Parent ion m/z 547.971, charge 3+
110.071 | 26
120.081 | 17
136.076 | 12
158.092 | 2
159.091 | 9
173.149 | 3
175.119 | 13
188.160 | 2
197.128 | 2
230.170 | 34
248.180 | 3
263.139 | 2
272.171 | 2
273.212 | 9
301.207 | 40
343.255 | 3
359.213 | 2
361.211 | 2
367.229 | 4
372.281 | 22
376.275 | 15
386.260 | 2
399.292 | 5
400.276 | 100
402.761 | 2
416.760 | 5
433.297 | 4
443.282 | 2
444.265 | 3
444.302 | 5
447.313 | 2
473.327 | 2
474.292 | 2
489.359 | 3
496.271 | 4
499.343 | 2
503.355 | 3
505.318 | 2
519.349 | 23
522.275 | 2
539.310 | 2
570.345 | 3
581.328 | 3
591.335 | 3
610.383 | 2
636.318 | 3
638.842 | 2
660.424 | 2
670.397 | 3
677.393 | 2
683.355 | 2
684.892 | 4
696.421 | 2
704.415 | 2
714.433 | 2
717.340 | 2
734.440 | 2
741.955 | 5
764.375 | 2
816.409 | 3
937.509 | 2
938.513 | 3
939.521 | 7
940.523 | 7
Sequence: (+229.16)-EYNQAFGNLK(+229.16)
Reliability: probable
Molecular formula: C69[13C]8H118N16[15N]2O21 | Monoisotopic mass: 1640.8928 Da | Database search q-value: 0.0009 | From protein: Cubilin (Cubn, Q9JLB4) | Location: 3398-3407 | Measured neutral mass: 1640.891 Da
Ion assignments: 120.081 is imm F; 136.076 is imm Y; 230.170 is tag ion; 359.213 is b1; 376.275 is y1; 489.359 is y2; 522.275 is b2; 636.318 is b3; 660.424 is y4; 764.375 is b4

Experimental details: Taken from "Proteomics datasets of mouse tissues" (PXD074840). Derived from Mus musculus. Conditions of this sample: strain: C57BL/6N; sex: male and female mixed in TMT set. Digested with trypsin. Fragment spectra were generated by HCD and measured on Orbitrap Exploris 240.